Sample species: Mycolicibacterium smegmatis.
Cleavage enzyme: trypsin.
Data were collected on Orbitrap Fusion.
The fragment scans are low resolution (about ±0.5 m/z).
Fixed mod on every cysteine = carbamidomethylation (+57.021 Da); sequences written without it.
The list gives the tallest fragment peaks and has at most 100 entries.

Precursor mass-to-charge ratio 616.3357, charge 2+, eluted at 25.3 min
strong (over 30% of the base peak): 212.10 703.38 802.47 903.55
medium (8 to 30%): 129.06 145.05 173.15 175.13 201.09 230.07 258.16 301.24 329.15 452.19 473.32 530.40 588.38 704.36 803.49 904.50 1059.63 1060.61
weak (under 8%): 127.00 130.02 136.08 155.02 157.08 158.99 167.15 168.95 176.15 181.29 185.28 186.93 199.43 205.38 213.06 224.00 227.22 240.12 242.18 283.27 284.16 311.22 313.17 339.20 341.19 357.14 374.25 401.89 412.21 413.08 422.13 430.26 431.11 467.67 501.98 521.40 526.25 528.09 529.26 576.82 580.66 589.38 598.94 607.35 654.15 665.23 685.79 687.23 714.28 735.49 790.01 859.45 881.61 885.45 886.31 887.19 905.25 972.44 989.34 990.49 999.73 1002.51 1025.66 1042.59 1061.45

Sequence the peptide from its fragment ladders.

From precursor m/z 616.3357 and charge 2+, the neutral mass comes to 1230.657 Da.

With water plus a proton (19.018) as the starting point, the y ladder from the C-terminus reads:
y1 175.13: +156.11 = R
y3 374.25: +199.12 = a mass that would fit A + K/Q
y4 473.32: +99.07 = V
y5 588.38: +115.06 = D
y6 703.38: +115.00 = D
y7 802.47: +99.09 = V
y8 903.55: +101.08 = T
y9 1002.51: +98.96 = V
y10 1059.63: +57.12 = G
Gap from the last y ion to MH+: 172.03 = a mass that would fit A + T, or D + G

Starting from a proton (1.007), the b series reads from the N-terminus:
b2 173.15: +172.14 = a mass that would fit A + T, or D + G
b3 230.07: +56.92 = G
b4 329.15: +99.08 = V
b5 430.26: +101.11 = T

Combined: [gap 172.14]GVTVDDV[gap 199.12]R. These steps give only the mass of each gap.

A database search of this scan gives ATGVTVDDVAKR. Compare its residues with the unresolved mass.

AT accounts for the 172.14 gap (calc. 172.085).
AK accounts for the 199.12 gap (calc. 199.132).
Its calculated mass is 1230.657 Da, and the precursor gives 1230.657.

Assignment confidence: firm, 99%
Ions assigned: y(1) 175.13; y(3) 374.25; y(4) 473.32; y(5) 588.38; y(6) 703.38; y(7) 802.47; y(7) 2+ 401.89; y(8) 903.55; y(8) 2+ 452.19; y(9) 1002.51; y(9) 2+ 501.98; y(10) 1059.63; y(10) 2+ 530.40; b(2) 173.15; b(3) 230.07; b(4) 329.15; b(5) 430.26; y(1)-H2O 157.08; y(8)-H2O 885.45; y(10)-NH3 1042.59; b(2)-H2O 155.02; b(3)-H2O 212.10; b(4)-H2O 311.22; b(5)-H2O 412.21; a(2) 145.05; a(4) 301.24; precursor-H2O 2+ 607.35; b(5)-H2O M+1 413.08; y(5) M+1 589.38; y(6) M+1 704.36; y(7) M+1 803.49; y(8)-H2O M+1 886.31; y(8) M+1 904.50; y(10) M+1 1060.61